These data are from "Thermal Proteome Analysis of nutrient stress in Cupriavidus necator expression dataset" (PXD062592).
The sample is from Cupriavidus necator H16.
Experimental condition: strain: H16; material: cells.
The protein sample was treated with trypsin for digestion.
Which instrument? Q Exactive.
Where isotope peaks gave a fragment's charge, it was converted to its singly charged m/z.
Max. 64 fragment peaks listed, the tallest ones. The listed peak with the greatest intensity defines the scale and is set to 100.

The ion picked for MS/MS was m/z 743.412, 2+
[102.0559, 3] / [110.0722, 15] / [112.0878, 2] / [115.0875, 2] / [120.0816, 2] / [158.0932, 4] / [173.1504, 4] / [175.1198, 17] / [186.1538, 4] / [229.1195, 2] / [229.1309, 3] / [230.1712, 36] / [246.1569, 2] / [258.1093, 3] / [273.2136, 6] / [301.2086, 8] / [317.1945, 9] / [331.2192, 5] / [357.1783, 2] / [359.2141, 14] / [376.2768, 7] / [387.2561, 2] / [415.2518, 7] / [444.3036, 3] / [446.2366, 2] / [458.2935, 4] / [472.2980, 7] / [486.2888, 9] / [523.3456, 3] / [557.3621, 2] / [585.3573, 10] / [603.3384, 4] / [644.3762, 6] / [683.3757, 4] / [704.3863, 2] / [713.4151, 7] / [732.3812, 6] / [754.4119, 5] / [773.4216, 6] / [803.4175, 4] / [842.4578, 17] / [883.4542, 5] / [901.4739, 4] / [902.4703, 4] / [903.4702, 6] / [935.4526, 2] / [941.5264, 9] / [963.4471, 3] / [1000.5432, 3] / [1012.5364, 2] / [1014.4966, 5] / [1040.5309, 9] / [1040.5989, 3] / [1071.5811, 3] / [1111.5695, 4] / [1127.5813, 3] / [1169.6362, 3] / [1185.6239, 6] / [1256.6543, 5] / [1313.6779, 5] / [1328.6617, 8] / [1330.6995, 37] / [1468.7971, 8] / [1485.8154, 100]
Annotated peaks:
m/z 175.1198: y1
m/z 246.1569: y2
m/z 317.1945: y3
m/z 446.2366: y4
m/z 644.3762: y6
m/z 773.4216: y7
m/z 901.4739: y8
m/z 1000.5432: y9
m/z 1071.5811: y10
m/z 1185.6239: y11
m/z 301.2086: b1
m/z 415.2518: b2
m/z 486.2888: b3
m/z 585.3573: b4
m/z 713.4151: b5
m/z 842.4578: b6
m/z 941.5264: b7
m/z 1040.5989: b8
m/z 1169.6362: b9
m/z 158.0932: y1-NH3
m/z 229.1309: y2-NH3
m/z 273.2136: a1
m/z 387.2561: a2
m/z 458.2935: a3
m/z 557.3621: a4
m/z 357.1783: int. VQE
m/z 102.0559: immonium E
m/z 112.0878: immonium R-NH3
m/z 230.1712: intact tag
m/z 902.4703: y8 M+1
Rank 1: (+229.16)-ANAVQEVVEAAR (confidence 99%)
Formula: C60[13C]4H109N18[15N]O21
Calculated mass: 1484.8150 Da
Explained intensity: 40%
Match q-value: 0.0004
Protein match: Small ribosomal subunit protein uS2 (rpsB, Q0KA16)
Taxon: Cupriavidus necator
Observed mass: 1484.809 Da
Residues the ladder does not order: none